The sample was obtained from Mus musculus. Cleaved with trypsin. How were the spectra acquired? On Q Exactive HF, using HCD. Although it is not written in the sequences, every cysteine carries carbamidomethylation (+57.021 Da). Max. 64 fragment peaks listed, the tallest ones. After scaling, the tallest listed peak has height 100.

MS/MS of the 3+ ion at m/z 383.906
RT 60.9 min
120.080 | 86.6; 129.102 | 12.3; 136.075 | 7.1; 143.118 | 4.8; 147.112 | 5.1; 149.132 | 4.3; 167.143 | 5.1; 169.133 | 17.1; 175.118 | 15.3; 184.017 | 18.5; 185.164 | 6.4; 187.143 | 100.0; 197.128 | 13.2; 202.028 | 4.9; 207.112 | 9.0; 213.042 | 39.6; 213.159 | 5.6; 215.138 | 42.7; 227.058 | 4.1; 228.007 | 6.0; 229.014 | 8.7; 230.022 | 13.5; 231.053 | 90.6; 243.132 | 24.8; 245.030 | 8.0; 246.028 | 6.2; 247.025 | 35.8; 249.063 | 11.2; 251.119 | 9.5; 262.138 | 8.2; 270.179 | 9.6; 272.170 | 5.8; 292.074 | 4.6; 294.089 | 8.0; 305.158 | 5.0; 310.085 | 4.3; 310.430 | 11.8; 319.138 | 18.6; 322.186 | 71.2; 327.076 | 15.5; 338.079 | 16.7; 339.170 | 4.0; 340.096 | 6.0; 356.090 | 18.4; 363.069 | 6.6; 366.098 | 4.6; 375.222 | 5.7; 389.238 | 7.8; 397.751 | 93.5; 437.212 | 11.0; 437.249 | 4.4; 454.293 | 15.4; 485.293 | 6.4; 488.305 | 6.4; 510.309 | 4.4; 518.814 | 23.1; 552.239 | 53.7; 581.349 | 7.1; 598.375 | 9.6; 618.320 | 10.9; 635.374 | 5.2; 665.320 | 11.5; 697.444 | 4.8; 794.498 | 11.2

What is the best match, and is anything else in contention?
1. IEIPVIGRPR (secure, 99%)

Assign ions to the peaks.
y_1 175.12, a_2 215.14, b_2 243.13, VIG internal 270.18, y_2 272.17, y_7-NH3²⁺ 389.24, y_7²⁺ 397.75, y_8²⁺ 454.29, y_4 485.29, b_9²⁺ 488.31, y_9²⁺ 518.81, y_5-NH3 581.35, y_5 598.38, y_6 697.44, y_7 794.50

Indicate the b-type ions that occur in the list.
b2 and b9.

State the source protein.
Titin (Ttn, A2ASS6), residues 26120 to 26129.

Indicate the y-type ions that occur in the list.
y1, y2, y4, y5, y6, y7, y8 and y9.

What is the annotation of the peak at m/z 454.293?
At m/z 454.293 the ion is y_8²⁺, which denotes the last 8 residues (IPVIGRPR), charge 2+.